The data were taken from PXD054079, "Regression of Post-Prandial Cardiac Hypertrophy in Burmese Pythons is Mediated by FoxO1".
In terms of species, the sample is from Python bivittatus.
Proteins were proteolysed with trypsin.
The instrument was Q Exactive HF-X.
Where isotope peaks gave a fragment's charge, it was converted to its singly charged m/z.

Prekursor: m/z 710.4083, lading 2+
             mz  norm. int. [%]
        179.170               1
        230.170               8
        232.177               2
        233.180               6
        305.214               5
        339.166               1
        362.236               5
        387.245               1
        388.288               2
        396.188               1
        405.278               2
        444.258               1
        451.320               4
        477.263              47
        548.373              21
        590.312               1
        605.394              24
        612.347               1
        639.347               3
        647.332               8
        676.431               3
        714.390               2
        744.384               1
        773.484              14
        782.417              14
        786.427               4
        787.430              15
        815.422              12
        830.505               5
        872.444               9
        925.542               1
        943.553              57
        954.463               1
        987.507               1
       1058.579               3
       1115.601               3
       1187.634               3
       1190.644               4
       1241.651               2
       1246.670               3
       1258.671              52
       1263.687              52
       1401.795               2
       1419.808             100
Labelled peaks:
mz,ion
451.320,y1
548.373,y2
605.394,y3
676.431,y4
773.484,y5
387.245,y5++
830.505,y6
943.553,y7
1058.579,y8
362.236,b1
477.263,b2
590.312,b3
647.332,b4
744.384,b5
815.422,b6
872.444,b7
787.430,a6
1419.808,precursor
339.166,internal P[+15.9949]GPA
396.188,internal P[+15.9949]GPAG
305.214,tag ion
Match: [+304.2071]-GDP[+15.9949]GPAGPK[+304.2071], probability 0.90
Mods: a TMTpro tag on the N-terminus, oxidation on P3 and a TMTpro tag on K9
Theoretical neutral mass: 1418.8015 Da
Precursor error: +0.4 ppm
Matched intensity: 66%
Cleavages seen: 8 of 8
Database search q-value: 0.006
From protein: Collagen alpha-1(I) chain (COL1A1, A0A9F2KUT7)
Measured neutral mass: 1418.802 Da
Residues whose order the peaks leave open: none